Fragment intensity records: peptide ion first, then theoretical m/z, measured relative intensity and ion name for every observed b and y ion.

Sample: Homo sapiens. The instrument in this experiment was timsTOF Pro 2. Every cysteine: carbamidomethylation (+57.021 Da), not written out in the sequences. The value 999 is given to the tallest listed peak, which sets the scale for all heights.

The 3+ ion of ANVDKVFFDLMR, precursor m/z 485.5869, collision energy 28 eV
534.270:999 (y4),692.358:999 (y11 2+),828.407:835 (y6),927.476:671 (y7),681.339:630 (y5),627.346:616 (b6),
1036.510:329 (b9)

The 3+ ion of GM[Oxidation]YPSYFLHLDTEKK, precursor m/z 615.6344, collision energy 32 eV
739.388:999 (y12 2+),870.468:799 (y7),820.920:703 (y13 2+),647.346:696 (y10 2+),690.862:681 (y11 2+),565.814:577 (y9 2+),
505.298:555 (y4),1380.716:459 (y11),983.552:400 (y8),368.127:363 (b3),620.325:355 (y5),733.409:296 (y6),
1130.620:252 (y9)

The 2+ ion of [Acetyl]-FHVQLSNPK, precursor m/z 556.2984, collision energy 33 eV
785.452:999 (y7),327.145:661 (b2),426.214:447 (b3),686.383:420 (y6),558.325:301 (y5),554.272:228 (b4)

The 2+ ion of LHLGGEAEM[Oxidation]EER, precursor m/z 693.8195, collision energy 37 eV
709.282:999 (y5),1023.405:856 (y9),607.320:771 (b6),1136.489:657 (y10),966.383:500 (y8),807.400:128 (b8)

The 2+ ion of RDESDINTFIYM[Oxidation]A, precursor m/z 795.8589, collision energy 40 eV
400.154:999 (y3),1078.480:941 (b9),1191.564:895 (b10),716.321:779 (b6),1354.627:685 (b11),513.238:674 (y4),
830.364:616 (b7),931.412:616 (b8),761.354:581 (y6),603.237:488 (b5),660.306:488 (y5)

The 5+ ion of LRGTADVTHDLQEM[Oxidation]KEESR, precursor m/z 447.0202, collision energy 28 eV
709.322:999 (y11 2+),614.326:923 (b6),713.394:923 (b7),533.767:898 (b10 2+),391.194:880 (y3),814.442:669 (b8),
583.280:618 (y9 2+),428.262:567 (b4),520.236:533 (y4),924.409:533 (y7),640.793:525 (y10 2+),648.331:466 (y5),
795.367:440 (y6),1280.579:372 (y10),792.378:169 (b14 2+),499.299:102 (b5)

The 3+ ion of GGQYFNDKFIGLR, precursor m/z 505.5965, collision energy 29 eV
636.840:999 (y10 2+),848.499:581 (y7),424.753:537 (y7 2+),481.775:483 (y8 2+),605.377:483 (y5),367.240:479 (y6 2+),
555.309:426 (y9 2+),458.309:405 (y4),406.172:381 (b4),243.109:332 (b3),345.224:332 (y3),288.203:299 (y2),
1057.474:291 (b9),733.472:262 (y6),553.241:254 (b5),962.542:213 (y8),1109.610:82 (y9),667.283:53 (b6)

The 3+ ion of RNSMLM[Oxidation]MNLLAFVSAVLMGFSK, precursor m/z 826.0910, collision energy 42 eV
610.801:999 (b10 2+),1038.565:856 (y10),682.359:749 (y6),375.175:743 (b6 2+),769.388:637 (b13 2+),939.497:624 (y9),
554.259:580 (b9 2+),489.224:524 (b4),438.235:481 (y4),646.320:450 (b11 2+),994.427:437 (b8),880.384:387 (b7),
1160.582:325 (y21 2+),1291.632:319 (b11),1185.634:300 (y11),569.275:287 (y5),781.428:287 (y7),852.465:281 (y8),
1256.671:275 (y12),1220.595:262 (b10),749.343:237 (b6),381.213:219 (y3),719.854:156 (b12 2+),1107.511:75 (b9)

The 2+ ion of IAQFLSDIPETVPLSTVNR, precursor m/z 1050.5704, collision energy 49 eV
573.340:999 (b5),1527.801:987 (y14),689.394:975 (y6),313.187:963 (b3),1325.742:939 (y12),1212.658:785 (y11),
660.372:761 (b6),775.398:761 (b7),986.563:571 (y9),460.255:535 (b4),786.447:452 (y7),1215.626:357 (b11),
888.483:321 (b8)